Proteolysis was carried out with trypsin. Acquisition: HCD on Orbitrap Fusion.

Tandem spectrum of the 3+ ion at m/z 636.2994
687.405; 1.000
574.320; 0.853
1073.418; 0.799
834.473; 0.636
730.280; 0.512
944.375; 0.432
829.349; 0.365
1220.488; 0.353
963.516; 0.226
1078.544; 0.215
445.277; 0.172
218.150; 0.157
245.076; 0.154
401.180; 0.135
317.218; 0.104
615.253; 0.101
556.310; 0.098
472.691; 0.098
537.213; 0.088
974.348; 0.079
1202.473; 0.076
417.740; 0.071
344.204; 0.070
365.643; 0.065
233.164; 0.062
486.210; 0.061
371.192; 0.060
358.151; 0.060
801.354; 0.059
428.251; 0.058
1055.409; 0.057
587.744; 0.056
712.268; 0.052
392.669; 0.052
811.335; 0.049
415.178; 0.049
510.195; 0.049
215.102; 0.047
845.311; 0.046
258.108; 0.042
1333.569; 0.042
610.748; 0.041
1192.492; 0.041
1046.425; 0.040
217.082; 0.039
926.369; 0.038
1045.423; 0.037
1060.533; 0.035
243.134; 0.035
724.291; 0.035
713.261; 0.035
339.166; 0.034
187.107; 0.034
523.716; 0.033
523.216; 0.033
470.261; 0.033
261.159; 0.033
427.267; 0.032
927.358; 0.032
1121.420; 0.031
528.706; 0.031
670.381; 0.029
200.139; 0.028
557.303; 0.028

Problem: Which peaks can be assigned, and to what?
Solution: y2 (218.15); y3 (317.22); y4 (445.28); y5 (574.32); y6 (687.41); y6²⁺ (344.20); y7 (834.47); y7²⁺ (417.74); y8 (963.52); y9 (1078.54); b3 (358.15); b4 (486.21); b5 (615.25); b6 (730.28); b6²⁺ (365.64); b7 (829.35); b7²⁺ (415.18); b8 (944.38); b8²⁺ (472.69); b9 (1073.42); b9²⁺ (537.21); b10 (1220.49); b10²⁺ (610.75); b11 (1333.57); y2-H2O (200.14); y4-H2O (427.27); y4-NH3 (428.25); y5-H2O (556.31); y6-NH3 (670.38); y9-H2O (1060.53); b6-H2O (712.27); b7-H2O (811.34); b8-H2O (926.37); b8-NH3 (927.36); b9-H2O (1055.41); b10-H2O (1202.47); a7 (801.35); a9 (1045.42); a10 (1192.49); int(DV-CO) (187.11); int(DV) (215.10); int(ED-CO) (217.08); int(FL-CO) (233.16); int(LE) (243.13); int(ED) (245.08); int(QE) (258.11); int(FL) (261.16); int(LEQ) (371.19); int(LEQV) (470.26); int(HQED) (510.20); a9 isotope (1046.43)

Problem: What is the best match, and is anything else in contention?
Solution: GYHQEDVDEFLEQVAK, confident, 99%

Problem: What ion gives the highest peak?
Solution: You are looking at y6 at m/z 687.405, which corresponds to the last 6 residues (LEQVAK), charge 1+.

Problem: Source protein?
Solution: Cell wall synthesis protein Wag31 (divIVA, A0A0D8FTM7), residues 22 to 37.

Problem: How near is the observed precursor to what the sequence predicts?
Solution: theoretical_mz=636.2988; error=+1.0 ppm.